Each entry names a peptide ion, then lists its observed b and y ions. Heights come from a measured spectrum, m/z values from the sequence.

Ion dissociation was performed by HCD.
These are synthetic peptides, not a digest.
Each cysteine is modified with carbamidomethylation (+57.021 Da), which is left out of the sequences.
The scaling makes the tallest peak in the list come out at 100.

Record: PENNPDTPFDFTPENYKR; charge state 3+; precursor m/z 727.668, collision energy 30
	175.119|6 = y_1
	227.103|16 = b_2
	303.214|2 = y_2
	341.146|13 = b_3
	403.711|43 = y_6^2+
	454.235|10 = y_7^2+
	455.188|20 = b_4
	466.277|2 = y_3
	527.769|3 = y_8^2+
	552.241|2 = b_5
	580.320|8 = y_4
	585.283|2 = y_9^2+
	658.817|2 = y_10^2+
	667.268|9 = b_6
	707.344|15 = y_11^2+
	709.363|7 = y_5
	757.867|7 = y_12^2+
	768.316|26 = b_7
	806.416|100 = y_6
	815.381|2 = y_13^2+
	863.907|15 = y_14^2+
	907.463|18 = y_7
	920.929|2 = y_15^2+
	977.950|3 = y_16^2+
	1012.437|2 = b_9
	1042.471|1 = y_17^2+
	1054.532|11 = y_8
	1127.464|16 = b_10
	1169.559|8 = y_9
	1274.532|2 = b_11
	1316.627|3 = y_10
	1413.680|6 = y_11

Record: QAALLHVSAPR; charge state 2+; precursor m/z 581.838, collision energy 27
	175.119|14 = y_1
	200.103|16 = b_2
	271.140|27 = b_3
	272.172|12 = y_2
	333.688|20 = y_6^2+
	343.209|5 = y_3
	384.224|22 = b_4
	390.230|12 = y_7^2+
	430.241|40 = y_4
	446.772|5 = y_8^2+
	482.290|32 = y_9^2+
	497.308|6 = b_5
	517.809|11 = y_10^2+
	529.309|47 = y_5
	634.367|4 = b_6
	666.368|100 = y_6
	779.452|60 = y_7
	892.536|25 = y_8

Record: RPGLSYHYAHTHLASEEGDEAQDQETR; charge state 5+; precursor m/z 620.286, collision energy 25
	175.119|5 = y_1
	267.138|1 = y_4^2+
	276.167|11 = y_2
	324.651|3 = y_5^2+
	388.680|10 = y_6^2+
	405.209|12 = y_3
	406.214|6 = b_7^2+
	424.199|7 = y_7^2+
	474.234|1 = b_12^3+
	487.746|2 = b_8^2+
	511.928|1 = b_13^3+
	523.264|3 = b_9^2+
	533.268|18 = y_4
	535.608|6 = b_14^3+
	564.618|3 = b_15^3+
	591.794|3 = b_10^2+
	607.632|15 = b_16^3+
	648.295|54 = y_5
	650.647|21 = b_17^3+
	669.654|19 = b_18^3+
	707.996|100 = b_19^3+
	710.847|5 = b_12^2+
	751.010|86 = b_20^3+
	767.389|4 = b_13^2+
	774.689|11 = b_21^3+
	776.353|36 = y_6
	802.908|8 = b_14^2+
	817.375|3 = b_22^3+
	846.424|2 = b_15^2+
	847.390|9 = y_7
	855.718|2 = b_23^3+
	910.945|3 = b_16^2+
	975.466|2 = b_17^2+
	1003.977|2 = b_18^2+
	1061.490|6 = b_19^2+

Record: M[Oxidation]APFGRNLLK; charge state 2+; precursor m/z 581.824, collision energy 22
	147.113|35 = y_1
	219.080|33 = b_2
	260.197|14 = y_2
	373.281|2 = y_3
	452.229|31 = b_8^2+
	463.201|2 = b_4
	472.787|100 = y_8^2+
	508.306|4 = y_9^2+
	508.771|22 = b_9^2+
	700.446|4 = y_6
	790.366|3 = b_7
	847.515|3 = y_7
	903.451|19 = b_8
	944.568|49 = y_8
	1016.535|47 = b_9

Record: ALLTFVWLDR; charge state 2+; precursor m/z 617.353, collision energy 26
	175.119|11 = y_1
	185.128|100 = b_2
	290.146|15 = y_2
	298.213|39 = b_3
	344.692|1 = y_5^2+
	399.260|27 = b_4
	403.230|19 = y_3
	418.227|7 = y_6^2+
	468.751|4 = y_7^2+
	525.293|18 = y_8^2+
	546.329|7 = b_5
	581.835|2 = y_9^2+
	589.309|65 = y_4
	645.397|6 = b_6
	688.378|54 = y_5
	831.476|2 = b_7
	835.446|60 = y_6
	936.494|81 = y_7
	944.560|1 = b_8
	1049.578|41 = y_8
	1059.587|1 = b_9
	1162.662|1 = y_9

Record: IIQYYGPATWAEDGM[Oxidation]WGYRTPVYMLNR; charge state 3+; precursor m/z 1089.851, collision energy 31
	175.119|19 = y_1
	227.175|33 = b_2
	355.234|100 = b_3
	518.297|24 = b_4
	575.313|6 = y_9^2+
	880.424|55 = y_14^2+
	892.471|12 = y_7
	937.937|9 = y_15^2+
	993.519|7 = y_8
	1002.459|7 = y_16^2+
	1037.977|26 = y_17^2+
	1131.017|18 = y_18^2+
	1181.541|22 = y_19^2+
	1217.059|8 = y_20^2+
	1265.586|37 = y_21^2+
	1294.096|71 = y_22^2+
	1375.628|44 = y_23^2+
	1457.160|19 = y_24^2+

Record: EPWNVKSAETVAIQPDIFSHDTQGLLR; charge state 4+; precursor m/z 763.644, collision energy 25
	175.119|2 = y_1
	227.103|1 = b_2
	288.203|1 = y_2
	413.182|1 = b_3
	456.732|1 = b_8^2+
	458.309|1 = y_4
	470.254|1 = y_8^2+
	500.260|8 = y_13^3+
	513.770|2 = y_9^2+
	521.254|1 = b_9^2+
	542.946|2 = y_14^3+
	571.777|1 = b_10^2+
	580.641|2 = y_15^3+
	587.304|3 = y_10^2+
	604.320|5 = y_16^3+
	621.312|3 = b_11^2+
	626.293|3 = b_5
	637.343|2 = y_17^3+
	643.846|6 = y_11^2+
	656.830|6 = b_12^2+
	701.360|3 = y_12^2+
	713.372|3 = b_13^2+
	749.886|100 = y_13^2+
	754.388|1 = b_6
	777.402|2 = b_14^2+
	802.442|2 = y_7
	809.427|1 = y_22^3+
	813.915|15 = y_14^2+
	842.450|1 = y_23^3+
	870.457|22 = y_15^2+
	880.464|1 = y_24^3+
	905.976|28 = y_16^2+
	939.501|2 = y_8
	942.491|2 = y_25^3+
	955.510|5 = y_17^2+
	1006.034|3 = y_18^2+
	1026.533|3 = y_9
	1041.500|1 = b_9
	1125.563|4 = b_20^2+
	1173.601|1 = y_10
	1241.616|1 = b_11
	1312.653|2 = b_12
	1498.765|2 = y_13

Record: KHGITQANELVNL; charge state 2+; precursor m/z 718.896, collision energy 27
	132.102|5 = y_1
	246.145|61 = y_2
	266.161|7 = b_2
	323.183|2 = b_3
	345.213|14 = y_3
	425.730|5 = b_8^2+
	436.267|9 = b_4
	490.251|63 = b_9^2+
	537.314|5 = b_5
	546.793|100 = b_10^2+
	596.328|73 = b_11^2+
	653.349|42 = b_12^2+
	665.373|8 = b_6
	701.383|8 = y_6
	736.410|9 = b_7
	850.453|7 = b_8
	979.496|21 = b_9
	1092.580|42 = b_10
	1191.648|66 = b_11
	1305.691|3 = b_12

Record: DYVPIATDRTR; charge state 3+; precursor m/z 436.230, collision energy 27
	175.119|3 = y_1
	216.638|1 = y_3^2+
	276.167|1 = y_2
	279.098|22 = b_2
	360.193|4 = y_6^2+
	378.166|2 = b_3
	416.735|4 = y_7^2+
	432.268|3 = y_3
	465.262|100 = y_8^2+
	514.796|26 = y_9^2+
	547.295|1 = y_4
	596.328|1 = y_10^2+
	648.342|1 = y_5
	659.340|1 = b_6
	719.379|2 = y_6
	832.464|1 = y_7